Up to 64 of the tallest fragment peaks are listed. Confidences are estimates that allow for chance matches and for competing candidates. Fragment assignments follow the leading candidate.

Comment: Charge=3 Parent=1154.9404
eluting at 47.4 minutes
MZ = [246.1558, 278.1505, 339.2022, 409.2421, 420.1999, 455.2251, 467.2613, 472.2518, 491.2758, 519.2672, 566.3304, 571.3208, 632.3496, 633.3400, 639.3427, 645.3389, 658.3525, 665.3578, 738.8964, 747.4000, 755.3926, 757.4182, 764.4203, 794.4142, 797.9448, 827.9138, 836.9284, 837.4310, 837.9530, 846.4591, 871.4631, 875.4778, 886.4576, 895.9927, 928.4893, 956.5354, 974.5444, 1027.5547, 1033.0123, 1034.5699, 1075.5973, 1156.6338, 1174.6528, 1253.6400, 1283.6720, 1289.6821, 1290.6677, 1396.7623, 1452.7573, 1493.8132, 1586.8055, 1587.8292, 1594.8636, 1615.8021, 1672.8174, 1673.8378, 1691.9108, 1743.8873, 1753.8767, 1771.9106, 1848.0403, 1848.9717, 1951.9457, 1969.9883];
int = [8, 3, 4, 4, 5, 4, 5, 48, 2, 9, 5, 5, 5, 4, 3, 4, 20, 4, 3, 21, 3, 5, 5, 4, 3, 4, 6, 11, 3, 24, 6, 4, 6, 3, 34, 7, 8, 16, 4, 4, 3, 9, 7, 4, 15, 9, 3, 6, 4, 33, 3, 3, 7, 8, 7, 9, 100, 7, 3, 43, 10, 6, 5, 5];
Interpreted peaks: 246.1558 = y2, 472.2518 = y4, 571.3208 = y5, 658.3525 = y6, 757.4182 = y7, 871.4631 = y8, 928.4893 = y9, 1027.5547 = y10, 1283.6720 = y12, 1396.7623 = y13, 1493.8132 = y14, 747.4000 = y14++, 1594.8636 = y15, 797.9448 = y15++, 1691.9108 = y16, 846.4591 = y16++, 895.9927 = y17++, 420.1999 = b4, 519.2672 = b5, 632.3496 = b6, 875.4778 = b8, 974.5444 = b9, 1075.5973 = b10, 1174.6528 = b11, 1289.6821 = b12, 645.3389 = b12++, 1452.7573 = b13, 1615.8021 = b14, 1672.8174 = b15, 836.9284 = b15++, 1771.9106 = b16, 886.4576 = b16++, 1969.9883 = b18, 455.2251 = y4-NH3, 633.3400 = y12-H2O++, 738.8964 = y14-NH3++, 837.9530 = y16-NH3++, 956.5354 = b9-H2O, 1156.6338 = b11-H2O, 827.9138 = b15-H2O++, 1753.8767 = b16-H2O, 491.2758 = a5, 1587.8292 = a14, 339.2022 = PIQ internal, 409.2421 = PTPI internal, 467.2613 = PIQQ internal, 566.3304 = PIQQV internal, 665.3578 = PTPIQQ internal, 837.4310 = b15++ M+1
Top candidate: ANPHVLDKVTVDYYGVPTPIQQVGNVSVPEAR (confidence 0.99)
Formula: C155H244N42O48
Precursor error: +1.5 ppm
Share of listed intensity explained: 88%
Source protein: Ribosome-recycling factor (frr, B0MD60)
Measured neutral mass: 3461.799 Da
Order taken from the database: A1-H4, D7-K8, P29-E30, A31-R32

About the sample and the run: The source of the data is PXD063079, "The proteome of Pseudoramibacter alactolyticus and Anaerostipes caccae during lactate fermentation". Organisms in this study: Anaerostipes caccae and Pseudoramibacter alactolyticus. Experimental condition: material: cells; time: mid-exponential phase. Proteins were subjected to digestion with trypsin. Setup: Q Exactive, HCD.